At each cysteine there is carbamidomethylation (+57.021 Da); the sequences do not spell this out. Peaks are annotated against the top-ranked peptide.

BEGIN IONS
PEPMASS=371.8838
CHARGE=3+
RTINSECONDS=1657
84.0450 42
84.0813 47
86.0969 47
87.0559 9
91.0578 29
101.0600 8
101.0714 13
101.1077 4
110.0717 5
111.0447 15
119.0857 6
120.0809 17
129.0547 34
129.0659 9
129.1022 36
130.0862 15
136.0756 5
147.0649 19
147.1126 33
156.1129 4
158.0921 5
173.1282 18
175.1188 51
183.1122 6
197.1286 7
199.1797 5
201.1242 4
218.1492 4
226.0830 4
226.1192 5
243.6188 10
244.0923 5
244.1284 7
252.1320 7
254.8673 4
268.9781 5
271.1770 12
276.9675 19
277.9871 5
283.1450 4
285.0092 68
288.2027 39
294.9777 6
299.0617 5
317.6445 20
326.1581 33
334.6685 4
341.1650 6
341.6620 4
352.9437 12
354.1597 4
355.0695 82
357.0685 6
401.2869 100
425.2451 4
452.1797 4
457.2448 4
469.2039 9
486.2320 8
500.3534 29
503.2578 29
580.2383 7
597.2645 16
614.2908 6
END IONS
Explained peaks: 175.12 = y1 +R | 288.20 = y2 +L | 401.29 = y3 +I | 500.35 = y4 +V | 244.13 = b2 +KD | 486.23 = b4 +QN | 243.62 = b4(2+) | 614.29 = b5 +Q | 158.09 = y1-NH3 | 271.18 = y2-NH3 | 226.12 = b2-H2O | 469.20 = b4-NH3 | 597.26 = b5-NH3 | 101.11 = a1 | 84.05 = immonium Q-NH3 | 84.08 = immonium K-NH3 | 86.10 = immonium L/I | 87.06 = immonium N | 101.07 = immonium Q
Match: KDQNQVILR
ID confidence: 0.99
Other candidates: none found
Formula: C47H84N16O15
Precursor error: -0.6 ppm
Matched intensity: 42%
Protein match: Lipoprotein (BATR1942_21055, A0ABM5M4P2)
Protein positions: 81-89
Organism: Bacillus atrophaeus
Precursor neutral mass: 1112.630 Da

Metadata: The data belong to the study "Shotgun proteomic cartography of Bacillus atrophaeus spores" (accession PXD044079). Species sampled: Bacillus atrophaeus ATCC 9372. Sample conditions: strain: ATCC 9372; material: spores; extract: SDS-PAGE single band, trypsin digest. Proteins were digested with trypsin. Data were collected on Q Exactive HF.